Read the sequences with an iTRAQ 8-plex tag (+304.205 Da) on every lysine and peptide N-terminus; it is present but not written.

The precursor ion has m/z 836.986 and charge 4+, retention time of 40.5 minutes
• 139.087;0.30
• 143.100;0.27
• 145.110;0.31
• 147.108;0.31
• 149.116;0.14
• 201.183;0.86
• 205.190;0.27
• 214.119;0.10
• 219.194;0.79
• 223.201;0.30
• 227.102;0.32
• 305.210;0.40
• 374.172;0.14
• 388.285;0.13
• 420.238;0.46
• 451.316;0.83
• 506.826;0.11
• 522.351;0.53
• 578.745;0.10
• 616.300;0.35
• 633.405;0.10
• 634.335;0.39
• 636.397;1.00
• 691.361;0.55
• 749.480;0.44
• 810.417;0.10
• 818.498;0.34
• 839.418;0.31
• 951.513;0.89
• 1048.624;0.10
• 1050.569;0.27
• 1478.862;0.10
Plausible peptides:
- DVDGFLVGGASLKPEFIEIINAK [good]
Modifications: only the fixed ones | Calculated monoisotopic mass: 3343.9160 Da | Backbone bonds with an ion: 9 of 22 | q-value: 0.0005 | Species: Acanthochromis polyacanthus | Order not fixed by the main ion series: V2-D3, F5-L6, G8-I19
Peak annotations: 451.316 (y1), 522.351 (y2), 636.397 (y3), 749.480 (y4), 420.238 (b1), 634.335 (b3), 691.361 (b4), 951.513 (b6), 1050.569 (b7), 214.119 (internal VGG), 227.102 (internal PE), 374.172 (internal PEF), 616.300 (internal PEFIE), 305.210 (cleaved tag)

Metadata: In terms of species, the sample is from Acanthochromis polyacanthus. Sample details: material: whole brain; time: juvenile, 5 weeks old; extract: protein, tryptic peptides, SCX fractionated; mixed channels: control and elevated CO2 (short-term, long-term, inter-generational) for sensitive and tolerant parental phenotypes. The protease here was trypsin. The instrument was Q Exactive HF.